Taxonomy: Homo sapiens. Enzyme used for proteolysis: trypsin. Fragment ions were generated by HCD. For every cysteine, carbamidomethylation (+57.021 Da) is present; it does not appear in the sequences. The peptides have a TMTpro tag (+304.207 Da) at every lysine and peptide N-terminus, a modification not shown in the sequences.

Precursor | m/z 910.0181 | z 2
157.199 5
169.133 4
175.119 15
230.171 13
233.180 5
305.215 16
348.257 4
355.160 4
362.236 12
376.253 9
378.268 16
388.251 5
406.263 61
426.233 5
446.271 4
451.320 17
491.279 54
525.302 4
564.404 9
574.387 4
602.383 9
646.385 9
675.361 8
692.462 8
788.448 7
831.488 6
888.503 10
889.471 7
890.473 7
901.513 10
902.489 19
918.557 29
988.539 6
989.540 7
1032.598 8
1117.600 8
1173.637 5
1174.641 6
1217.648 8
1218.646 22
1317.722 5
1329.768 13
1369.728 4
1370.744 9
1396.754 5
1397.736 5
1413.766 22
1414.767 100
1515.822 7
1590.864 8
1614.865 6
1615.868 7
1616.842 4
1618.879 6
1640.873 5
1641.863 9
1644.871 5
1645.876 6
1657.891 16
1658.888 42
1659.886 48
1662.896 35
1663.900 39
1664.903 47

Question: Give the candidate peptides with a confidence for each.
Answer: {"TPVTQVNEVTGTLR": 0.99}

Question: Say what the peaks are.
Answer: y1 = 175.119, intact tag = 305.215, a1 = 378.268, b1 = 406.263, PVTQ internal = 426.233, y4 = 446.271, PVTQV internal = 525.302, a3 = 574.387, b3 = 602.383, y6 = 646.385, b5 = 831.488, y8 = 889.471, y8 13C = 890.473, y9 = 988.539, y9 13C = 989.540, b8 = 1173.637, b8 13C = 1174.641, y11 = 1217.648, y13 = 1413.766

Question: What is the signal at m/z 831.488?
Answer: What appears at m/z 831.488 is b5, namely the first 5 residues (TPVTQ), charge 1+.

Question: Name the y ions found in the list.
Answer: y1, y4, y6, y8, y9, y11 and y13.

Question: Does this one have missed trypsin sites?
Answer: Missed sites: 0.

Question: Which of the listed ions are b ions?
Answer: b1, b3, b5 and b8.